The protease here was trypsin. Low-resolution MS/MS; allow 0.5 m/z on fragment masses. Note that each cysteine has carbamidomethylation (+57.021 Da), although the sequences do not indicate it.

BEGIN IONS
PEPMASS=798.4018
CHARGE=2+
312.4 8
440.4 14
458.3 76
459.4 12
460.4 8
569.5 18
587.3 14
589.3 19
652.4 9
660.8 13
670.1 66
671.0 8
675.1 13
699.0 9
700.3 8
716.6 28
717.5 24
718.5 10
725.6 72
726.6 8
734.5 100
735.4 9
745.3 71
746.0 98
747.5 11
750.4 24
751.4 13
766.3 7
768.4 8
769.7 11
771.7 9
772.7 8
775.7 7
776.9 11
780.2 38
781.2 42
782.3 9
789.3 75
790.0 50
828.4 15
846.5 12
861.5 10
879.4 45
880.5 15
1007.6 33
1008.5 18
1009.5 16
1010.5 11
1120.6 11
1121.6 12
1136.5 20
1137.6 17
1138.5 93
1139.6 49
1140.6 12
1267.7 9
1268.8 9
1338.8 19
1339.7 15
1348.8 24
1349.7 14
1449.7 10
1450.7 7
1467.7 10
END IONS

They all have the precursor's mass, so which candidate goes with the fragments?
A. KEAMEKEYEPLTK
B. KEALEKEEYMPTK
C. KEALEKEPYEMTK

A fits best. b and y ion matches: 23 for A, 13 for B and 13 for C.

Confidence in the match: almost certain, 99%
Annotation:
312.4,b3-17
440.4,y4-18 or y7(2+)
458.3,y4
459.4,y4 M+1
587.3,y5
589.3,b5
670.1,y11(2+)
675.1,b11(2+)
700.3,b6-17
725.6,b12(2+) or y12-18(2+)
734.5,y12(2+)
750.4,y6
751.4,y6 M+1
789.3,precursor-18(2+)
828.4,b7-18
846.5,b7
861.5,y7-18
879.4,y7
880.5,y7 M+1
1007.6,y8
1008.5,y8 M+1
1009.5,b8
1010.5,b8 M+1
1120.6,b9-18
1121.6,b9-17
1136.5,y9
1137.6,y9 M+1
1138.5,b9
1139.6,b9 M+1
1267.7,y10
1338.8,y11
1339.7,y11 M+1
1348.8,b11
1349.7,b11 M+1
1449.7,b12
1467.7,y12